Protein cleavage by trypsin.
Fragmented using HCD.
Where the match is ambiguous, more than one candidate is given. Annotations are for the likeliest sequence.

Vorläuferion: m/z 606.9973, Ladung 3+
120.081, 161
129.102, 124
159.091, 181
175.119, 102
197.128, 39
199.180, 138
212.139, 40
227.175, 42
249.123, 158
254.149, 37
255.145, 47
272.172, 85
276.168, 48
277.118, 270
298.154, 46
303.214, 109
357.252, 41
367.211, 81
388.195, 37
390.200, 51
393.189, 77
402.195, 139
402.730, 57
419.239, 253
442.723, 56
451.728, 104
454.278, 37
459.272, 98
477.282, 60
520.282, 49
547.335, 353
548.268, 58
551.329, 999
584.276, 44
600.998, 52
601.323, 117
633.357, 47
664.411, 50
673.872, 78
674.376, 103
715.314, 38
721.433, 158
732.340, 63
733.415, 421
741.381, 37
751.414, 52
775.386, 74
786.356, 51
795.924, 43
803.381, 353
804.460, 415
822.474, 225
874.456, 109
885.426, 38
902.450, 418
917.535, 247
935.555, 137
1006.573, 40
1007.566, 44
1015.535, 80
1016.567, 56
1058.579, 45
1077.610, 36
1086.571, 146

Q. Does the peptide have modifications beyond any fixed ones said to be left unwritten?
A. No reportable modification.

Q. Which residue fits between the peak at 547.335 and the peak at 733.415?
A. The residue matching the gap of 186.080 is tryptophan (W), residue mass 186.079.

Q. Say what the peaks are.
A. y1 +R = 175.119; y2 +P = 272.172; y3 +F = 419.239; y4 +K = 547.335; y5 +W = 733.415; y5^2 = 367.211; y6^2 +A = 402.730; y7 +L = 917.535; y7^2 = 459.272; y12^2 = 673.872; b7 = 732.340; b8 +A = 803.381; b8^2 = 402.195; b9 +V = 902.450; b9^2 = 451.728; b10 +L = 1015.535; b11 +A = 1086.571; y2-NH3 = 255.145; b6-NH3 = 584.276; b7-NH3 = 715.314; b8-NH3 = 786.356; b8-H2O^2 = 393.189; b9-NH3 = 885.426; b9-H2O^2 = 442.723; a8 = 775.386; a9 = 874.456; a11 = 1058.579; prec-H2O^3 = 600.998; prec-NH3^3 = 601.323; KF internal = 276.168; immonium F = 120.081; immonium W = 159.091; y12^2 M+1 = 674.376

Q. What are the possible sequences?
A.
1. QTSRGAMAVLAWKFPR, probability 99%

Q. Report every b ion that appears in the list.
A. b7, b8, b9, b10 and b11.

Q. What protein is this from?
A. Alpha-N-acetylneuraminide alpha-2,8-sialyltransferase (ST8SIA1, Q92185), residues 10 to 25.

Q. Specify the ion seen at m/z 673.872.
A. The m/z 673.872 peak is y12^2, meaning the last 12 residues (GAMAVLAWKFPR), charge 2+.

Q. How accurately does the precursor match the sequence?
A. Error in ppm: -1.2 (calculated m/z 606.9980).